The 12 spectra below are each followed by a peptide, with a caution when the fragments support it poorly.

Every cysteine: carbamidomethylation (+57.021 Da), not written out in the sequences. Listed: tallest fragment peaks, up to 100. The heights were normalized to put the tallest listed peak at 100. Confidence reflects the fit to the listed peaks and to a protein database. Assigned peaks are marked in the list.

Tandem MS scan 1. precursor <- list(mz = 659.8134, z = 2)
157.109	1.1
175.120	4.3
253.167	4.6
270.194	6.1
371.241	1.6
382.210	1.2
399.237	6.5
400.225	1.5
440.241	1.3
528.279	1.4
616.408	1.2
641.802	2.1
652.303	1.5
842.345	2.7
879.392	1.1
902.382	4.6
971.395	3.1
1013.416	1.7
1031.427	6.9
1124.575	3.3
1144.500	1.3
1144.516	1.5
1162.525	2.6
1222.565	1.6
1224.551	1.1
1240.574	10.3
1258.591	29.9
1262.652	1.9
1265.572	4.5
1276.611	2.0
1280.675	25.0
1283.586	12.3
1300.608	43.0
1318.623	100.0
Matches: no confident match

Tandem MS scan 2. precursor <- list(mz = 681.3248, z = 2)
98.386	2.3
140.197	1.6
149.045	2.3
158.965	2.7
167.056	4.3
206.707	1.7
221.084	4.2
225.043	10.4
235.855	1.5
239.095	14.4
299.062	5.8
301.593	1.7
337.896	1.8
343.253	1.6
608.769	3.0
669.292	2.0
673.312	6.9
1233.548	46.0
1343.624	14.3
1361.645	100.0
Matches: unidentified

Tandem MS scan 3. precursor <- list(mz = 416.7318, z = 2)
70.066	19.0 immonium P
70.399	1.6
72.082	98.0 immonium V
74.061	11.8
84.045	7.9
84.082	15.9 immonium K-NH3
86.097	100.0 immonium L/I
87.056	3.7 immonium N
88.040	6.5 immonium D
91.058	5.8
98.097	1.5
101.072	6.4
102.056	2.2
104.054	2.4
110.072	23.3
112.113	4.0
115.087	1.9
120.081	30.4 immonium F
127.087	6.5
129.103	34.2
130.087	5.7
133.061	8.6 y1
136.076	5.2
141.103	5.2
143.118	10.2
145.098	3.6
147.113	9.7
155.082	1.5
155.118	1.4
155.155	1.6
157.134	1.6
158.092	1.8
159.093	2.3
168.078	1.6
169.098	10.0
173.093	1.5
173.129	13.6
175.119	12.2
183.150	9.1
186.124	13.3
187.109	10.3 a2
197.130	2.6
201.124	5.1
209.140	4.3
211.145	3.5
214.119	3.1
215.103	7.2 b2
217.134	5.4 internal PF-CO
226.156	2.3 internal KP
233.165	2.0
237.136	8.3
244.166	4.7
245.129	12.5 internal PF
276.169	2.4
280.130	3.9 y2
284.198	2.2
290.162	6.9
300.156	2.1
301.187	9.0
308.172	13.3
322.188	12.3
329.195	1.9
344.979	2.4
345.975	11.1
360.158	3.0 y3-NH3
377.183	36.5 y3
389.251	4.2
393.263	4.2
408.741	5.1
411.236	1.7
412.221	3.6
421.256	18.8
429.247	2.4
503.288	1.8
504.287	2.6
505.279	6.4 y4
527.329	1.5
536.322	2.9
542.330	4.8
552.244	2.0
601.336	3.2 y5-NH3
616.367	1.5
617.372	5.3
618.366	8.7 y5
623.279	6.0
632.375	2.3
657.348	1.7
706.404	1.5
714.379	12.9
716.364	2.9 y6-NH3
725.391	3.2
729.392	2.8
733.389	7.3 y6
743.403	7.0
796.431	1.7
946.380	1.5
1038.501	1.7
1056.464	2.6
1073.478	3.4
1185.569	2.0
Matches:
1. VDLKPFN, probability 90%
Monoisotopic mass: 831.4491 Da
Protein's organism: Enterobacter cloacae
Order taken from the database: none

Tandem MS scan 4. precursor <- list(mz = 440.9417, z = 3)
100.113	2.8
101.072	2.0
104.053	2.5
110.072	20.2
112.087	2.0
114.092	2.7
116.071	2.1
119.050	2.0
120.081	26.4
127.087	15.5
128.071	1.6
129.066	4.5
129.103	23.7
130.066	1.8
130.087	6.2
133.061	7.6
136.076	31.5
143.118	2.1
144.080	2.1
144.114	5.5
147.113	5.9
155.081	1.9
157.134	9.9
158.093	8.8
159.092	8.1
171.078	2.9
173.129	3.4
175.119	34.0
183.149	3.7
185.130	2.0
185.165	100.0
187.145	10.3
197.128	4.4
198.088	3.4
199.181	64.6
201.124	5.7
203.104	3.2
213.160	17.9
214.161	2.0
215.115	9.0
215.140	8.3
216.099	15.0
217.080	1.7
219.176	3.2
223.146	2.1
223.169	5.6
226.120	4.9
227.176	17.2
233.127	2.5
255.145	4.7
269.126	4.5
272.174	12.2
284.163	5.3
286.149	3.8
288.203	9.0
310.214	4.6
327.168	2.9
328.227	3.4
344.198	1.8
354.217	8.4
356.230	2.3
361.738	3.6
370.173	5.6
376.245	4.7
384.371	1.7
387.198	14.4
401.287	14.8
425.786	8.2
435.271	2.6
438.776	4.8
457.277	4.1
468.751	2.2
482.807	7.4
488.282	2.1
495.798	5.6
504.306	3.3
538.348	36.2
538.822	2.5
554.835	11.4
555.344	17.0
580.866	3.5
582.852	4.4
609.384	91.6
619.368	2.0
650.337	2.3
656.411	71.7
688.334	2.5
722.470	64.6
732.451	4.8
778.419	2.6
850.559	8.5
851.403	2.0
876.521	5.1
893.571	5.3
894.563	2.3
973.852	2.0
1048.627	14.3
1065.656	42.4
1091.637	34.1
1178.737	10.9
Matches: not identified

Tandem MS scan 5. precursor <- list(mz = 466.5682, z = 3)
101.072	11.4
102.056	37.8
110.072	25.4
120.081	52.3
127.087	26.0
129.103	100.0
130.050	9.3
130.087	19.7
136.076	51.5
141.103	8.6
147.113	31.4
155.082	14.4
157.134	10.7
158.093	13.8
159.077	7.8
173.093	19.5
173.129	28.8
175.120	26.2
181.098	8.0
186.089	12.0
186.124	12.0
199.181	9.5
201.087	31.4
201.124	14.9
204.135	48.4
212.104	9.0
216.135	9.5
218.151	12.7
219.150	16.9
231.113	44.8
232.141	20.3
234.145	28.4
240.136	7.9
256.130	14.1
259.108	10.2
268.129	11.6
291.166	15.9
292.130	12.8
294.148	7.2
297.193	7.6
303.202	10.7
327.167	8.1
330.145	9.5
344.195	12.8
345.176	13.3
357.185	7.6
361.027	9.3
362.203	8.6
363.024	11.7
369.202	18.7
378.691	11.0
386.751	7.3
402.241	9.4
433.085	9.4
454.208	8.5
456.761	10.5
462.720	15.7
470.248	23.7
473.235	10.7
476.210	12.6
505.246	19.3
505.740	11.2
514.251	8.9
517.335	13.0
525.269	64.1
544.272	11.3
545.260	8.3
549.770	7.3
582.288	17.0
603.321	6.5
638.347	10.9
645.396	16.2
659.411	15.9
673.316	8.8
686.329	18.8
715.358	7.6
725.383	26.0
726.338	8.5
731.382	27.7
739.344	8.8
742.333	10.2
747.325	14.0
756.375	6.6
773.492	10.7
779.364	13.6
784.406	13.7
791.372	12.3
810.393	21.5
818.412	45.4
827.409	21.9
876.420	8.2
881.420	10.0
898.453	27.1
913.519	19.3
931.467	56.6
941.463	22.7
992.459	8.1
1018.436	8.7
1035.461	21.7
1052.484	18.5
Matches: unassigned

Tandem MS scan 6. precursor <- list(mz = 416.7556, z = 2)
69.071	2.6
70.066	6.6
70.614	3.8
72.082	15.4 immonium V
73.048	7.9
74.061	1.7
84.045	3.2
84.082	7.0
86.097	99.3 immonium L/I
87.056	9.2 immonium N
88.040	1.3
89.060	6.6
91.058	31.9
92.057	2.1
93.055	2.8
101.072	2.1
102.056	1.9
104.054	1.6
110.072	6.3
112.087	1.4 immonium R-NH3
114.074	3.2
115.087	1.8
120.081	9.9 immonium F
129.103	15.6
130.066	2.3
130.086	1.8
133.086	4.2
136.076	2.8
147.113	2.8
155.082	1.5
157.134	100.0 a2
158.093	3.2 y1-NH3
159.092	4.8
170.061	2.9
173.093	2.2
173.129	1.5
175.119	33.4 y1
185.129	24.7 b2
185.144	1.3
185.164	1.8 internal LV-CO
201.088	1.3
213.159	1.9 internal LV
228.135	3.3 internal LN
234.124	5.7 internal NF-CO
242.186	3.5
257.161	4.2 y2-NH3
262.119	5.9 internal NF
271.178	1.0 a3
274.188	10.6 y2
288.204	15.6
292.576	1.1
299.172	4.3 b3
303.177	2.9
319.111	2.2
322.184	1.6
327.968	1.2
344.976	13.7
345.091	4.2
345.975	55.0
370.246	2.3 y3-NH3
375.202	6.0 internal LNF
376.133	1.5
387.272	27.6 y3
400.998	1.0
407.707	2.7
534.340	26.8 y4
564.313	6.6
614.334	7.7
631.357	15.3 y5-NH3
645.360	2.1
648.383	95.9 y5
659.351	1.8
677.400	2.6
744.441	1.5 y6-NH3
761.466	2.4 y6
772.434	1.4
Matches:
1. ALNFLVR, probability 95%
Monoisotopic mass: 831.4967 Da
Protein's organism: Enterobacter cloacae
Order taken from the database: none

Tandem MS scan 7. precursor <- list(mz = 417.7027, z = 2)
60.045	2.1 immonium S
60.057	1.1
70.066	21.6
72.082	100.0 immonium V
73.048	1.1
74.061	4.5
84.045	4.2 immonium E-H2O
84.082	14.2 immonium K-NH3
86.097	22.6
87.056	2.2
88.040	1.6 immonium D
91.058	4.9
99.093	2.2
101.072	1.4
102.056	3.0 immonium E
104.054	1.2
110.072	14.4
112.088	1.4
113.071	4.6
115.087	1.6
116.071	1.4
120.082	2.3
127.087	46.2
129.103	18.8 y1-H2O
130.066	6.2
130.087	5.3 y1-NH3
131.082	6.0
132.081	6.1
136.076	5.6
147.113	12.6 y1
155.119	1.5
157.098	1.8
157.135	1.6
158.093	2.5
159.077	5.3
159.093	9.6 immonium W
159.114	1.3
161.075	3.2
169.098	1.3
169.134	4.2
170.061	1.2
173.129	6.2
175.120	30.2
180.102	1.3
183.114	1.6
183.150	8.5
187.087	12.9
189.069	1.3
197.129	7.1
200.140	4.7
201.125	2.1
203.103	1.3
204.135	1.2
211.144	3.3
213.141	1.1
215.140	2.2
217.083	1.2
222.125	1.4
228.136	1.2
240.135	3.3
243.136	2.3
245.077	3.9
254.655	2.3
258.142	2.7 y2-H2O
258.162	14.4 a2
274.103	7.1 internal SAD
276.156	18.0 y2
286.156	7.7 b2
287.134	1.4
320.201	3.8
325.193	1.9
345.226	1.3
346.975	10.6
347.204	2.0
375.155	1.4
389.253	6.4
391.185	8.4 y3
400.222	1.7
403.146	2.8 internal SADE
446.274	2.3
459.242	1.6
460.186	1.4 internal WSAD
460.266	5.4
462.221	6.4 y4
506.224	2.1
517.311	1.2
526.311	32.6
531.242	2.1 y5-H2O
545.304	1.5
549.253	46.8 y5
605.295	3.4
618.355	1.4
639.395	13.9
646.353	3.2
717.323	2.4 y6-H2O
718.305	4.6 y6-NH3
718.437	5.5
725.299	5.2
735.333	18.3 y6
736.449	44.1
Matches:
1. VWSADEK, probability 98%
Monoisotopic mass: 833.3919 Da
Order taken from the database: none

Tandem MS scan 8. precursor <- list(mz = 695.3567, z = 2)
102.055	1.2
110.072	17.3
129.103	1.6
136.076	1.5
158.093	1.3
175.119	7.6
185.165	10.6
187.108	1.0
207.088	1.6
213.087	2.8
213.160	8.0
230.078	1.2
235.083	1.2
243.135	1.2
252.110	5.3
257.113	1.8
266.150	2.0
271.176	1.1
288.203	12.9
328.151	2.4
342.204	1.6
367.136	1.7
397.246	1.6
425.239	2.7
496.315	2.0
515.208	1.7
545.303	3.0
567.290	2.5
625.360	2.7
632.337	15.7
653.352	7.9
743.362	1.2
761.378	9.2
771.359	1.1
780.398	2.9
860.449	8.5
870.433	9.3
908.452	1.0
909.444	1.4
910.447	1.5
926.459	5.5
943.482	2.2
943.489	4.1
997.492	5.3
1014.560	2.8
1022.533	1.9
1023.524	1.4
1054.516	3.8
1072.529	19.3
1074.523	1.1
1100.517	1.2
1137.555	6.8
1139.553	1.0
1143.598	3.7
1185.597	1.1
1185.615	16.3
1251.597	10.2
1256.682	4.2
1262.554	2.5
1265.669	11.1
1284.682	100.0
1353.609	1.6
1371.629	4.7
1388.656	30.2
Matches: no peptide assigned

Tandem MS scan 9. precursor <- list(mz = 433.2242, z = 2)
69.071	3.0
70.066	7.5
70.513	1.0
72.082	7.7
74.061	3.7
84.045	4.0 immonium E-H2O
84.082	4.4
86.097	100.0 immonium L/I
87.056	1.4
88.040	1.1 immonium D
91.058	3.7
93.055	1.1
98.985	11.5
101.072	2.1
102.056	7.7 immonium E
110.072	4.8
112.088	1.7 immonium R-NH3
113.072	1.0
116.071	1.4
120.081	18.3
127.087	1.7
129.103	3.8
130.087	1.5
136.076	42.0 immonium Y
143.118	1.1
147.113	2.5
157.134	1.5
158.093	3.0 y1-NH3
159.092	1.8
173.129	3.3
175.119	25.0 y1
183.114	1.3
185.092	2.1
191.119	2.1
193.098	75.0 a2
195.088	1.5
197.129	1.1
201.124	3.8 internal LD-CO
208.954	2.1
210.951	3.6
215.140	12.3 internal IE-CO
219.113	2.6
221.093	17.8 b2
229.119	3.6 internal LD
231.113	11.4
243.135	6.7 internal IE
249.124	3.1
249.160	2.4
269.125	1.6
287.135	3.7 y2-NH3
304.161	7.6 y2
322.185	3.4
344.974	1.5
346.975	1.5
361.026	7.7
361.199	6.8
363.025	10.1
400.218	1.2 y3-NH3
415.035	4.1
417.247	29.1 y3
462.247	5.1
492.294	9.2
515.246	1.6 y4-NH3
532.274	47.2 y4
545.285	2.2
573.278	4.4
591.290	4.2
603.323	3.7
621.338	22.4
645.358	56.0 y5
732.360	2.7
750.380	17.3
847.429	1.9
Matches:
1. GYLDIER, probability 85%
Monoisotopic mass: 864.4341 Da
Protein's organism: Enterobacter cloacae
Order taken from the database: G1-Y2

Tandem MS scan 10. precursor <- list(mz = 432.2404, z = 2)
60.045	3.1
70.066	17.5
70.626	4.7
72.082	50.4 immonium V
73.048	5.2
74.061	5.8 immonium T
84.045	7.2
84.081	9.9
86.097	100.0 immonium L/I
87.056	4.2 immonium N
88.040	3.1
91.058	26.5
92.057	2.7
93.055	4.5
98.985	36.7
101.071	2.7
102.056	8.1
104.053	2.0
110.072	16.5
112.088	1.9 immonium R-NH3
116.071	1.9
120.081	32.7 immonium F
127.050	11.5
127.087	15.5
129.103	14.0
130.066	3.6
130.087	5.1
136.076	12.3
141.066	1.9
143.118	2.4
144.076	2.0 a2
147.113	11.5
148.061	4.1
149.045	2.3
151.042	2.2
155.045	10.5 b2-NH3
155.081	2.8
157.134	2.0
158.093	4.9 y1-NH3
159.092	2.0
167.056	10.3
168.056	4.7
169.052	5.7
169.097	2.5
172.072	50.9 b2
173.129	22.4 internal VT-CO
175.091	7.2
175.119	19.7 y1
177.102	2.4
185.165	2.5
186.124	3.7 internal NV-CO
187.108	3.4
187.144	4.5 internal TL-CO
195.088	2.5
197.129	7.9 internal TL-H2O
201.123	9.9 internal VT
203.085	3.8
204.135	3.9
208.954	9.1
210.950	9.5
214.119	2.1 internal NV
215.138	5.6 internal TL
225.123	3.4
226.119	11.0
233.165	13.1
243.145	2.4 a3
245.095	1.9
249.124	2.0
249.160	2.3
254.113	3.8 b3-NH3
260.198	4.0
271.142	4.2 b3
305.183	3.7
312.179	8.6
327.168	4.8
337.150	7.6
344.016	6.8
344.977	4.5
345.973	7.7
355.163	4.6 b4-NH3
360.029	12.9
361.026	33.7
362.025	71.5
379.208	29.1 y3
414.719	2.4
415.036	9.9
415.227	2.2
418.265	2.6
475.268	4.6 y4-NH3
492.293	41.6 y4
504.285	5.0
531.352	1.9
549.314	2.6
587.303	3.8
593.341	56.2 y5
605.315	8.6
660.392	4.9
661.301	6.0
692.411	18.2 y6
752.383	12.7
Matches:
1. GNVTLGFR, probability 70%

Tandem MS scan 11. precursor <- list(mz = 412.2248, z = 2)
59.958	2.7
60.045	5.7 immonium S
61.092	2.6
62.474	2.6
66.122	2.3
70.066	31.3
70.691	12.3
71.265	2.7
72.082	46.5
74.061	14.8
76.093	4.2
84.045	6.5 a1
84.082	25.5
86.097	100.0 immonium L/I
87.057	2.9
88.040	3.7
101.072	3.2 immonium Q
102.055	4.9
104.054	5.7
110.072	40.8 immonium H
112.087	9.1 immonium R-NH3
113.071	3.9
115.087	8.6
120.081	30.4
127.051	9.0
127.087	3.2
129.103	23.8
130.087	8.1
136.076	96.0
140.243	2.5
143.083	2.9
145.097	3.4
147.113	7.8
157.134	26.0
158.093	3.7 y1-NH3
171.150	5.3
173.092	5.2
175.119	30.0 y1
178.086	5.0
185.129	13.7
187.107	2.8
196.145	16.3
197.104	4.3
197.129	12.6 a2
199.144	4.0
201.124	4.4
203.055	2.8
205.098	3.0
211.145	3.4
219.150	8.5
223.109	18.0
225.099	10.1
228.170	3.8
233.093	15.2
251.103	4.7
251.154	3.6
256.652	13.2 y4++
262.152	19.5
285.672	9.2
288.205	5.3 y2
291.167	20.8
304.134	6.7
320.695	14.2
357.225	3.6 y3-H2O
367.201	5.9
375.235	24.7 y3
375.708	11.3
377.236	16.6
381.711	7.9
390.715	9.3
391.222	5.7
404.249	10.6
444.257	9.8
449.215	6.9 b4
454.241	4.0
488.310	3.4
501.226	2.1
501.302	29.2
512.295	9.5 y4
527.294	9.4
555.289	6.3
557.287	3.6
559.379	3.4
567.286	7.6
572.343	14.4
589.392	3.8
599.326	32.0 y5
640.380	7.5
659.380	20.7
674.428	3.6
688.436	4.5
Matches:
1. [-17.0265]-QLSHSLR, probability 70%
2. YSAPISGK picked at isotope +1, probability 10%

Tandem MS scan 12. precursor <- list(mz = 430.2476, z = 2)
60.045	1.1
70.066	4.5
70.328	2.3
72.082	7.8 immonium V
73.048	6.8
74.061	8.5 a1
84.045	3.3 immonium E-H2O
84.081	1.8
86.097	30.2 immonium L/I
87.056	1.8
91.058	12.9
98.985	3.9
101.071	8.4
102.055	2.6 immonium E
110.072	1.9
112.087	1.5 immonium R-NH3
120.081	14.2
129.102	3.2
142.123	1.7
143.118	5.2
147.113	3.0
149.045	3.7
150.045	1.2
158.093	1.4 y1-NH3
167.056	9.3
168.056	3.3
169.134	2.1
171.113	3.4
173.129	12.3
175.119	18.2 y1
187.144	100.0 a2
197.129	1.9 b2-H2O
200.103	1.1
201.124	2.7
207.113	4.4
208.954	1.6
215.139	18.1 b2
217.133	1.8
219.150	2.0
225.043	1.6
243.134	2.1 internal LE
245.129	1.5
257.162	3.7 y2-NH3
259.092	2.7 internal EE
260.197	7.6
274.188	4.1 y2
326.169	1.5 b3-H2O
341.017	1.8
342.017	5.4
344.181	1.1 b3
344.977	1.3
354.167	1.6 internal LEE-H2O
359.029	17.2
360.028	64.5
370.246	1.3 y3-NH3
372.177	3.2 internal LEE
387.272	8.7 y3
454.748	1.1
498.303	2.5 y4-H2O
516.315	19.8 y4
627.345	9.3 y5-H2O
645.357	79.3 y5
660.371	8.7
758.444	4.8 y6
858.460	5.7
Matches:
1. TLEEIVR, probability 75%
2. TIEELVR, probability 10%
3. TLEELVR, probability 10%

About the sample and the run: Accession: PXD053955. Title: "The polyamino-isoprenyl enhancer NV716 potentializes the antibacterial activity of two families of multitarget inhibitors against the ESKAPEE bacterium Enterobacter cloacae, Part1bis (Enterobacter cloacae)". Organism(s): Enterobacter cloacae. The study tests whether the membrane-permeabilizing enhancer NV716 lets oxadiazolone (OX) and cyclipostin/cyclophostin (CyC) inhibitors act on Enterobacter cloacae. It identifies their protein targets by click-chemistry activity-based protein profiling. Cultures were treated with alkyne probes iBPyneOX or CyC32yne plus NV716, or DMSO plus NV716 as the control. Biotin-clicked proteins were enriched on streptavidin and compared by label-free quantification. The protease used was trypsin. MS used: Q Exactive Plus. Peaks come from MaxQuant's processed lists, in which most multiply charged fragments are given as 1+.